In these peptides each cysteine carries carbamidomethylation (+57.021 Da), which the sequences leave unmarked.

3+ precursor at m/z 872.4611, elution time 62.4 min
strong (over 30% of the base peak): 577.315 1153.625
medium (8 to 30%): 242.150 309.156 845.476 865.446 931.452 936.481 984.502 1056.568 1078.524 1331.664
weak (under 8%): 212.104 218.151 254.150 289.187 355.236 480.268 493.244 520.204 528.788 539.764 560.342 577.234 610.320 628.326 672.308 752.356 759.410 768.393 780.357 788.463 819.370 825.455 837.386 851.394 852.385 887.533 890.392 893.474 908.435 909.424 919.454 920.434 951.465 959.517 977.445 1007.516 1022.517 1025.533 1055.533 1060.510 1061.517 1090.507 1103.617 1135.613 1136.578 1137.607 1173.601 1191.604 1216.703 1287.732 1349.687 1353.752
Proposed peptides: {"LQLGPSYGDFLASLPPNPSTSALAAK": "99%"}
Mods: none
Molecular formula: C119H187N29O37
Precursor error: -1.1 ppm
Share of listed intensity explained: 72%
Bonds covered: 15 of 25
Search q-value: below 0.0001
Precursor neutral mass: 2614.361 Da
Interpreted peaks: 1153.625 is y(12); 577.315 is y(12)++; 845.476 is y(9); 1056.568 is y(11); 1078.524 is b(10); 242.150 is b(2); 931.452 is b(9); 309.156 is internal PPN; 1331.664 is b(13)-H2O; 959.517 is y(10); 218.151 is y(2); 212.104 is internal PN; 528.788 is y(11)++; 1191.604 is b(11); 1135.613 is y(12)-H2O; 520.204 is internal PSYGD; 759.410 is b(7); 1349.687 is b(13); 1060.510 is b(10)-H2O; 355.236 is b(3); 289.187 is y(3); 1173.601 is b(11)-H2O; 560.342 is y(6); 480.268 is y(10)++; 1353.752 is y(14); 493.244 is internal PPNPS

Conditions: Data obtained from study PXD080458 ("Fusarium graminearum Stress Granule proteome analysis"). The origin of the sample is Fusarium graminearum. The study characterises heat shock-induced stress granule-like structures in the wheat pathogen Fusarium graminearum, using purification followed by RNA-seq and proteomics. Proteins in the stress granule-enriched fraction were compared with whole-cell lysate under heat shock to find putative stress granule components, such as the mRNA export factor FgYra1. Sample details: extract: stress granule-enriched fraction. enzyme=trypsin. Instrument | Q Exactive.